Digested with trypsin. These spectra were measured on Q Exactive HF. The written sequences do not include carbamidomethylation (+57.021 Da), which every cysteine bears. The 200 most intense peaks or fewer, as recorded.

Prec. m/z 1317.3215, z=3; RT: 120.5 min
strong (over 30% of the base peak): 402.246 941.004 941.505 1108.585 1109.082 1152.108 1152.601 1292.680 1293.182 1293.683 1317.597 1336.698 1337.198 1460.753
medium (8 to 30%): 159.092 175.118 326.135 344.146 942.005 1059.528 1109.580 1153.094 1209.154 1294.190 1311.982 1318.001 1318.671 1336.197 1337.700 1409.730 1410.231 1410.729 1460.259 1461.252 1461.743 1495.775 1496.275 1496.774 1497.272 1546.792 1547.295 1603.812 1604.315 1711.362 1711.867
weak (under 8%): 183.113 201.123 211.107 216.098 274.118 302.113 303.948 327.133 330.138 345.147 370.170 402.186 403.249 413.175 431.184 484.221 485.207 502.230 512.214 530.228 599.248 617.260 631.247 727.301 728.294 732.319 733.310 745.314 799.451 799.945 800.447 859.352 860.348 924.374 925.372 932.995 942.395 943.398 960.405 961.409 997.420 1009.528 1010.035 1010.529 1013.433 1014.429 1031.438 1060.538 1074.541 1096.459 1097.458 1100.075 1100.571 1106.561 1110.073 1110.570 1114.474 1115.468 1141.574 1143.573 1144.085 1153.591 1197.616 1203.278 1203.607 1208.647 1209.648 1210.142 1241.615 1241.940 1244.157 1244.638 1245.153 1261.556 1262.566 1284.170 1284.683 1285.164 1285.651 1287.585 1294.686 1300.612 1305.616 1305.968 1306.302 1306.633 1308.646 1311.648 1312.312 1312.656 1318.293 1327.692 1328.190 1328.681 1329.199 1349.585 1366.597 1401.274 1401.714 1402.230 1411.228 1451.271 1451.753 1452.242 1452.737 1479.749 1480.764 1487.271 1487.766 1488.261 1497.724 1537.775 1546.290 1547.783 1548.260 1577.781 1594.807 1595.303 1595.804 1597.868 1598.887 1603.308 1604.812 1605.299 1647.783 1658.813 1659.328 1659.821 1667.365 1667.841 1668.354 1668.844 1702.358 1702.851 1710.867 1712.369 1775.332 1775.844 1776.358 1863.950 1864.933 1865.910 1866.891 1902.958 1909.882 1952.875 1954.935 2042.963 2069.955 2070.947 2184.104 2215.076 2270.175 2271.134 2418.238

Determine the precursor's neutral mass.
3948.943 Da, calculated as (m/z − 1.00728) × 3.

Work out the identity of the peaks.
{"1293.182": "y24^2+ iso1", "1336.698": "y25^2+ iso1", "1292.680": "y24^2+", "402.246": "y3", "1152.601": "y21^2+ iso1", "941.004": "y17^2+", "1293.683": "y24^2+ iso2", "941.505": "y17^2+ iso1", "1152.108": "y21^2+", "1108.585": "y20^2+", "1460.753": "y27^2+ iso1", "1337.198": "y25^2+ iso2", "1109.082": "y20^2+ iso1", "1410.231": "y26^2+ iso1", "1336.197": "y25^2+", "1496.275": "y28^2+ iso1", "1153.094": "y21^2+ iso2", "1461.252": "y27^2+ iso2", "1409.730": "y26^2+", "1496.774": "y28^2+ iso2", "942.005": "y17^2+ iso2", "1410.729": "y26^2+ iso2", "1109.580": "y20^2+ iso2", "1460.259": "y27^2+", "159.092": "imm W", "1547.295": "y29^2+ iso2", "1337.700": "y25^2+ iso3", "1546.792": "y29^2+ iso1", "344.146": "b3", "326.135": "b3-H2O", "1711.362": "y32^2+ iso1", "1294.190": "y24^2+ iso3", "1209.154": "y22^2+ iso1", "1495.775": "y28^2+", "1711.867": "y32^2+ iso2", "175.118": "y1", "1059.528": "y9", "1497.272": "y28^2+ iso3", "1461.743": "y27^2+ iso3", "799.451": "y14^2+", "1546.290": "y29^2+", "1010.035": "y18^2+ iso1", "1208.647": "y22^2+", "1311.648": "b25^2+", "1009.528": "y18^2+", "1327.692": "y25-NH3^2+", "1594.807": "y30-NH3^2+", "502.230": "a4", "302.113": "internal DW", "942.395": "b8-H2O", "1284.170": "y24-NH3^2+", "1209.648": "y22^2+ iso2", "1411.228": "y26^2+ iso3", "1060.538": "y9 iso1", "403.249": "y3 iso1", "599.248": "b5-H2O", "1595.303": "y30-NH3^2+ iso1", "274.118": "internal WS", "512.214": "b4-H2O", "1014.429": "b9-NH3", "1712.369": "y32^2+ iso3", "1659.328": "y31-NH3^2+ iso1", "1603.308": "y30^2+", "1110.073": "y20^2+ iso3", "960.405": "b8", "530.228": "b4", "1328.190": "y25-NH3^2+ iso1", "216.098": "internal SQ", "1153.591": "y21^2+ iso3", "201.123": "a2", "617.260": "b5", "1143.573": "y21-NH3^2+", "1013.433": "b9-H2O", "2070.947": "b19 iso1", "727.301": "b6-H2O", "943.398": "b8-H2O iso1", "1115.468": "b10-NH3", "1487.766": "y28-NH3^2+ iso1", "745.314": "b6", "1710.867": "y32^2+", "1244.157": "y23^2+", "1451.753": "y27-NH3^2+", "1210.142": "y22^2+ iso3", "1658.813": "y31-NH3^2+", "1595.804": "y30-NH3^2+ iso2", "1349.585": "b12-NH3", "1597.868": "y14", "1114.474": "b10-H2O", "859.352": "b7", "1100.075": "y20-NH3^2+", "211.107": "b2-H2O", "2069.955": "b19", "1702.851": "y32-NH3^2+ iso1", "1659.821": "y31-NH3^2+ iso2", "1537.775": "y29-NH3^2+", "1010.529": "y18^2+ iso2", "1702.358": "y32-NH3^2+", "1863.950": "y17-NH3", "1261.556": "b11-H2O", "1100.571": "y20-NH3^2+ iso1", "1262.566": "b11-H2O iso1", "1197.616": "y10-H2O", "1667.365": "y31^2+", "1328.681": "y25-NH3^2+ iso2", "961.409": "b8 iso1", "1031.438": "b9", "1366.597": "b12", "345.147": "b3 iso1", "860.348": "b7 iso1", "330.138": "internal SQN", "1488.261": "y28-NH3^2+ iso2", "1647.783": "b15", "1451.271": "y27-H2O^2+", "1487.271": "y28-NH3^2+", "728.294": "b6-NH3"}

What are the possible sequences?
{"EVDWSQNTATFSPAISPTHPGEGLVLRPLCTADLNR": "99%"}

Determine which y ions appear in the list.
y1, y3, y9, y14, y17, y18, y20, y21, y22, y23, y24, y25, y26, y27, y28, y29, y30, y31 and y32.

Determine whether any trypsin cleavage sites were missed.
It has none.